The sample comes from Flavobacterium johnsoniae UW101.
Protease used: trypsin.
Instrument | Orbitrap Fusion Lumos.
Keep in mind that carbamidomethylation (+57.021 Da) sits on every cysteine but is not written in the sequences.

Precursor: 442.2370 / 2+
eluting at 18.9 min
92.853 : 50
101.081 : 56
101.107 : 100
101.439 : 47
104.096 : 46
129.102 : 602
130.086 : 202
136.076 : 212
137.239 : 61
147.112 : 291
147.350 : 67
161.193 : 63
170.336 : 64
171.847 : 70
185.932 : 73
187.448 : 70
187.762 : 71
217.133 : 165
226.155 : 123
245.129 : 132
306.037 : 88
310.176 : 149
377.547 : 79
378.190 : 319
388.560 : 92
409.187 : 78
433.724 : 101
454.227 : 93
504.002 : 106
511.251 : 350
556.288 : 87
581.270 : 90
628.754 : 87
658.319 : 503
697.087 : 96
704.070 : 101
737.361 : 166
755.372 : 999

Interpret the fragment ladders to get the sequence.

The precursor's neutral mass is 882.459 Da, given m/z 442.2370 and charge 2+.

The y-ion series, read from the C-terminus, with a start of 19.018 (water plus a proton):
y1 147.112: +128.094 = K
y2 310.176: +163.064 = Y
y4 454.227: +144.051 = a gap that fits G + S (order open)
y5 511.251: +57.024 = G
y6 658.319: +147.068 = F
y7 755.372: +97.053 = P
MH+ minus the last y ion: 128.09 = K

The b ions, taken from the N-terminus, build up from a proton (1.007):
b2 226.155: +225.148 = a gap that fits K + P (order open)
b ion 737.361: +511.206 = a gap, left open
From the last b ion to the whole peptide (MH+ - H2O): 128.10 = K

Combined: KPFG[144.051 Da]YK. These steps give only the mass of each gap.

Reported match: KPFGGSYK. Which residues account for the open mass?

The gap of 144.051 is GS, calculated 144.053.
Its calculated mass is 882.460 Da, and the precursor gives 882.459.

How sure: 99%
Peaks accounted for:
| m/z | ion |
|---|---|
| 101.107 | a1 |
| 129.102 | y1-H2O |
| 130.086 | y1-NH3 |
| 136.076 | immonium Y |
| 147.112 | y1 |
| 217.133 | internal PF-CO |
| 226.155 | b2 |
| 245.129 | internal PF |
| 310.176 | y2 |
| 378.190 | y7++ |
| 433.724 | prec-NH3++ |
| 454.227 | y4 |
| 511.251 | y5 |
| 556.288 | b6-H2O |
| 658.319 | y6 |
| 737.361 | b7 |
| 755.372 | y7 |